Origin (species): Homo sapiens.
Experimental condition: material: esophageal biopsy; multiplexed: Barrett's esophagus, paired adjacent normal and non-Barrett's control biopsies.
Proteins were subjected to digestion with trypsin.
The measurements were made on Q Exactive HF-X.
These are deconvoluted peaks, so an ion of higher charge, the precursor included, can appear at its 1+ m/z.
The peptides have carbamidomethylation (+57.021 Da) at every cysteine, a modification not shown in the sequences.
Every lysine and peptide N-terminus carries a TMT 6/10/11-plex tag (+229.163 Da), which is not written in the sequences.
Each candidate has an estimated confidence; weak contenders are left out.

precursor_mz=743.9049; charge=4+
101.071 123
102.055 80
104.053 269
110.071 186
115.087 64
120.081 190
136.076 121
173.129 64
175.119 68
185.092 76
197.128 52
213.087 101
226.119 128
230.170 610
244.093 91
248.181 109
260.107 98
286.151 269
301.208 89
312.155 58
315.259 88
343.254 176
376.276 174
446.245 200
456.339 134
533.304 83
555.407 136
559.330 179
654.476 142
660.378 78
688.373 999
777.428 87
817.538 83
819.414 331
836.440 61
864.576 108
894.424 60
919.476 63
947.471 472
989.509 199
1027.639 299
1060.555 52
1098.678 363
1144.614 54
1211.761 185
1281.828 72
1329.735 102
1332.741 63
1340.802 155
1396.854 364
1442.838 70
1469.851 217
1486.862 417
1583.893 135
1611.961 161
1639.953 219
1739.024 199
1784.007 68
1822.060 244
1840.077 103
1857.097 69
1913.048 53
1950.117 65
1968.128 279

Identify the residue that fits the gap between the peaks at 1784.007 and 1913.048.
Gap: 129.041 | Match: glutamate (E) | Residue mass: 129.043

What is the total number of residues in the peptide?
A total of 19 residues.

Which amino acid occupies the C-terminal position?
Lysine, symbol K.

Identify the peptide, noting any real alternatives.
TDLEMQIESLNEELAYMKK, probability 0.99

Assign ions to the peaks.
101.071,imm Q
102.055,imm E
104.053,imm M
136.076,imm Y
230.170,tag ion
244.093,internal NE
260.107,internal MQ
376.276,y1
446.245,b2
559.330,b3
660.378,a4
688.373,b4
819.414,b5
864.576,y3
919.476,a6
947.471,b6
1027.639,y4
1060.555,b7
1098.678,y5
1211.761,y6
1340.802,y7
1469.851,y8
1583.893,y9
1784.007,y11
1913.048,y12

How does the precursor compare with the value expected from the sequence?
The theoretical m/z is 743.9036, which gives an error of +1.7 ppm.

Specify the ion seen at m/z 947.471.
The identity of the m/z 947.471 peak is b6: the first 6 residues (TDLEMQ), charge 1+.

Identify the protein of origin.
Keratin, type I cytoskeletal 12 (KRT12, Q99456), residues 247 to 265; the same sequence is also encoded elsewhere (other genes: 1).